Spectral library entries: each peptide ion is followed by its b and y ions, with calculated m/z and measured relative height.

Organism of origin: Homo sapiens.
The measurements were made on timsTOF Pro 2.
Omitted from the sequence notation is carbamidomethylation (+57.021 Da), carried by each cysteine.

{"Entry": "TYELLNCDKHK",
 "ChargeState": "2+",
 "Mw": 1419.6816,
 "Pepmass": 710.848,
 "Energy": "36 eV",
 "peakList": [[265.118, 61, "b2"], [284.172, 82, "y2"], [394.161, 87, "b3"], [412.267, 79, "y3"], [507.245, 66, "b4"], [527.294, 50, "y4"], [620.329, 69, "b5"], [687.324, 54, "y5"], [801.367, 60, "y6"], [894.403, 47, "b7"], [914.451, 94, "y7"], [1027.535, 43, "y8"], [1137.525, 100, "b9"], [1156.578, 28, "y9"]]}

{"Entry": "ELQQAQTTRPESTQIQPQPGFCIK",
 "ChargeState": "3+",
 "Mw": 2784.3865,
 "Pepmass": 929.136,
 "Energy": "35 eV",
 "peakList": [[371.193, 36, "b3"], [473.744, 64, "y8++"], [528.775, 44, "b9++"], [537.774, 75, "y9++"], [570.288, 34, "b5"], [594.316, 53, "y10++"], [658.345, 41, "y11++"], [698.347, 24, "b6"], [721.370, 34, "y6"], [799.394, 37, "b7"], [799.892, 54, "b14++"], [849.429, 63, "y7"], [856.434, 100, "b15++"], [865.433, 49, "y15++"], [900.442, 29, "b8"], [920.463, 52, "b16++"], [943.483, 30, "y16++"], [946.482, 88, "y8"], [994.007, 38, "y17++"], [1033.019, 35, "b18++"], [1044.531, 67, "y18++"], [1056.543, 41, "b9"], [1074.540, 29, "y9"], [1108.560, 57, "y19++"], [1144.079, 44, "y20++"], [1153.596, 40, "b10"], [1183.590, 29, "b21++"], [1187.624, 31, "y10"], [1208.108, 33, "y21++"], [1272.137, 30, "y22++"]]}

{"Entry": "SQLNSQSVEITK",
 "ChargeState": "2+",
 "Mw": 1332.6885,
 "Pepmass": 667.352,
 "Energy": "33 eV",
 "peakList": [[216.098, 42, "b2"], [248.160, 43, "y2"], [329.182, 26, "b3"], [361.245, 61, "y3"], [443.225, 29, "b4"], [490.287, 37, "y4"], [530.257, 38, "b5"], [589.356, 34, "y5"], [658.315, 39, "b6"], [676.388, 62, "y6"], [804.446, 17, "y7"], [891.478, 40, "y8"], [1005.521, 100, "y9"], [1086.543, 21, "b10"], [1118.605, 73, "y10"]]}

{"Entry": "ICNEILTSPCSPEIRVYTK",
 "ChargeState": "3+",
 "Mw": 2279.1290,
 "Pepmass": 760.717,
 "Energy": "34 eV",
 "peakList": [[274.122, 48, "b2"], [510.292, 24, "y4"], [517.208, 94, "b4"], [626.821, 27, "y10++"], [630.292, 100, "b5"], [675.348, 57, "y11++"], [718.864, 27, "y12++"], [743.376, 41, "b6"], [769.388, 47, "y13++"], [779.477, 9, "y6"], [825.930, 74, "y14++"], [882.472, 55, "y15++"], [946.993, 49, "y16++"], [1004.014, 46, "y17++"], [1084.030, 92, "y18++"]]}

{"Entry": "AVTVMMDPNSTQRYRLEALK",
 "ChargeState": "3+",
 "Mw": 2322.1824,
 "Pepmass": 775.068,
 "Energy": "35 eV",
 "peakList": [[272.160, 45, "b3"], [371.229, 29, "b4"], [748.337, 58, "b7"], [788.434, 100, "y13++"], [845.947, 42, "y14++"], [911.467, 58, "y15++"], [976.988, 67, "y16++"], [1026.522, 41, "y17++"], [1077.046, 31, "y18++"], [1478.807, 17, "y12"]]}

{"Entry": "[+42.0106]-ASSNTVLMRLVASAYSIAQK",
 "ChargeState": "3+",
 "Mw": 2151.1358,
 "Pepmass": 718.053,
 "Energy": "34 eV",
 "peakList": [[201.087, 10, "b2"], [275.171, 16, "y2"], [288.119, 20, "b3"], [346.208, 16, "y3"], [355.198, 16, "y6++"], [390.716, 1, "y7++"], [402.162, 16, "b4"], [434.232, 22, "y8++"], [459.293, 18, "y4"], [469.751, 13, "y9++"], [501.755, 49, "b9++"], [503.210, 48, "b5"], [546.325, 49, "y5"], [558.298, 20, "b10++"], [602.278, 21, "b6"], [607.832, 12, "b11++"], [643.350, 14, "b12++"], [653.878, 41, "y12++"], [686.866, 12, "b13++"], [709.388, 67, "y6"], [715.362, 22, "b7"], [719.398, 53, "y13++"], [722.385, 10, "b14++"], [775.940, 100, "y14++"], [780.425, 55, "y7"], [825.474, 57, "y15++"], [846.403, 17, "b8"], [867.457, 41, "y8"], [875.998, 65, "y16++"], [933.019, 70, "y17++"], [938.494, 83, "y9"], [939.493, 34, "b18++"], [976.535, 25, "y18++"], [1002.504, 15, "b9"], [1003.522, 15, "b19++"], [1020.051, 20, "y19++"], [1037.563, 28, "y10"], [1115.588, 34, "b10"], [1150.647, 5, "y11"], [1214.656, 12, "b11"], [1285.693, 6, "b12"], [1306.748, 6, "y12"], [1372.725, 6, "b13"], [1443.762, 8, "b14"], [1693.858, 6, "b16"]]}

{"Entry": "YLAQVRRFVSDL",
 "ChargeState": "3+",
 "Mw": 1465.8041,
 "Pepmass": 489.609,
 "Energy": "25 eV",
 "peakList": [[277.155, 40, "b2"], [348.192, 32, "b3"], [567.333, 51, "b9++"], [580.298, 19, "y5"], [595.836, 100, "y10++"], [610.849, 34, "b10++"], [652.378, 45, "y11++"], [668.362, 42, "b11++"]]}

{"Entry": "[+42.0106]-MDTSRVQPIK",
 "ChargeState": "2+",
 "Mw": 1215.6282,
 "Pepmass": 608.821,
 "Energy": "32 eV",
 "peakList": [[260.197, 11, "y2"], [289.085, 5, "b2"], [357.250, 25, "y3"], [390.133, 16, "b3"], [477.165, 9, "b4"], [485.308, 12, "y4"], [584.377, 11, "y5"], [633.266, 22, "b5"], [732.334, 30, "b6"], [740.478, 10, "y6"], [827.510, 10, "y7"], [860.393, 100, "b7"], [928.557, 14, "y8"], [957.446, 8, "b8"], [1043.584, 11, "y9"], [1070.530, 33, "b9"]]}

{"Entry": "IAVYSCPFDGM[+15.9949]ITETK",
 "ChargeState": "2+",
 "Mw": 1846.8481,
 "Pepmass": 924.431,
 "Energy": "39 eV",
 "peakList": [[248.160, 53, "y2"], [284.197, 64, "b3"], [377.203, 38, "y3"], [447.260, 95, "b4"], [478.251, 37, "y4"], [534.292, 66, "b5"], [591.335, 83, "y5"], [694.323, 63, "b6"], [795.392, 100, "y7"], [910.419, 45, "y8"], [938.444, 12, "b8"], [1053.471, 35, "b9"], [1057.487, 35, "y9"], [1154.540, 45, "y10"], [1257.528, 37, "b11"], [1314.570, 64, "y11"], [1370.612, 6, "b12"], [1401.603, 61, "y12"], [1471.660, 32, "b13"], [1564.666, 29, "y13"], [1600.702, 11, "b14"]]}

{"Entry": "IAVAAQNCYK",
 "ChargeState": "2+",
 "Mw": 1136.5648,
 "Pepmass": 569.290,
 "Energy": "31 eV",
 "peakList": [[284.197, 8, "b3"], [310.176, 7, "y2"], [355.234, 3, "b4"], [426.271, 9, "b5"], [470.207, 12, "y3"], [554.330, 4, "b6"], [584.250, 25, "y4"], [668.373, 7, "b7"], [712.308, 29, "y5"], [783.345, 55, "y6"], [828.403, 4, "b8"], [854.383, 100, "y7"], [953.451, 66, "y8"], [991.467, 4, "b9"], [1024.488, 28, "y9"]]}

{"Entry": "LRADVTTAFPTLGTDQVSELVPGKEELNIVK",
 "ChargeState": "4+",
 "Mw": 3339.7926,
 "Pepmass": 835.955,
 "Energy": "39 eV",
 "peakList": [[414.732, 62, "b8++"], [456.257, 39, "b4"], [555.325, 45, "b5"], [563.827, 16, "y10++"], [613.361, 81, "y11++"], [656.373, 5, "b6"], [715.435, 24, "y6"], [757.420, 38, "b7"], [780.407, 10, "b15++"], [827.475, 28, "y15++"], [828.457, 49, "b8"], [844.477, 26, "y7"], [891.504, 46, "y16++"], [949.017, 44, "y17++"], [975.526, 100, "b9"], [1002.008, 31, "b19++"], [1028.052, 54, "y19++"], [1029.594, 48, "y9"], [1072.579, 5, "b10"], [1084.594, 49, "y20++"], [1126.647, 42, "y10"], [1135.118, 50, "y21++"], [1183.644, 47, "y22++"], [1185.121, 35, "b23++"], [1225.715, 59, "y11"], [1249.168, 19, "b24++"], [1286.710, 37, "b12"], [1338.799, 12, "y12"], [1467.842, 36, "y13"]]}